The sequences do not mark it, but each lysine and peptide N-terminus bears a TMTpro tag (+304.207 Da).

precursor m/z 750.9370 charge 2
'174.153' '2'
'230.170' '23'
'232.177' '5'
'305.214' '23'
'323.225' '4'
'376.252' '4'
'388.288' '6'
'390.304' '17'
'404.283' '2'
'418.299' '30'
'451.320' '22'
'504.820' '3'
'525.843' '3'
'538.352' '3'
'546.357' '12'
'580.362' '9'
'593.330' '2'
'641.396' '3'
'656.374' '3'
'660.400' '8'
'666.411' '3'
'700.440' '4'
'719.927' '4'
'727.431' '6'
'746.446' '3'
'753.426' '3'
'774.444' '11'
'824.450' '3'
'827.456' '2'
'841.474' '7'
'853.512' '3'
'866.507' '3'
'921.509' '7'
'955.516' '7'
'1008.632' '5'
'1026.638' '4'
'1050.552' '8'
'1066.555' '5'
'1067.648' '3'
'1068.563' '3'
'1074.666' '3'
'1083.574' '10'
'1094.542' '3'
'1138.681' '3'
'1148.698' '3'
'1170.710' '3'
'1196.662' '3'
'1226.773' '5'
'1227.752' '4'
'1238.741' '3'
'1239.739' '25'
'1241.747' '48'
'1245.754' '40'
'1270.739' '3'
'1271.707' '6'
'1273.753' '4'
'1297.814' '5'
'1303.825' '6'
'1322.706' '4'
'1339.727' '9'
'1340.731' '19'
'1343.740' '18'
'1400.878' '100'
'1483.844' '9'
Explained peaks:
418.30,b1
305.21,tag ion
451.32,y1
390.30,a1
546.36,b2
774.44,b4
1083.57,y6
580.36,y2
1050.55,b6
660.40,b3
955.52,y5
921.51,b5
841.47,y4
727.43,y3
1066.56,y6-NH3
824.45,y4-NH3
746.45,a4
Peptide call: IQNNFEK, high
Mods: only the fixed ones
Theoretical neutral mass: 1499.8593 Da
Precursor error: +0.1 ppm
Backbone bonds with an ion: 6 of 6
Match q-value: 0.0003
Source protein: Glycogen debranching enzyme (Agl, F8VPN4)
Location: 1331-1337
Measured neutral mass: 1499.859 Da

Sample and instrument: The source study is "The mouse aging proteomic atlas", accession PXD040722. Material from Mus musculus was analysed. Sample conditions: strain: C57BL/6J; genotype: wild type; mixed in run: ages 6, 15, 24 and 30 months. Digest: trypsin. MS instrument: Orbitrap Fusion Lumos.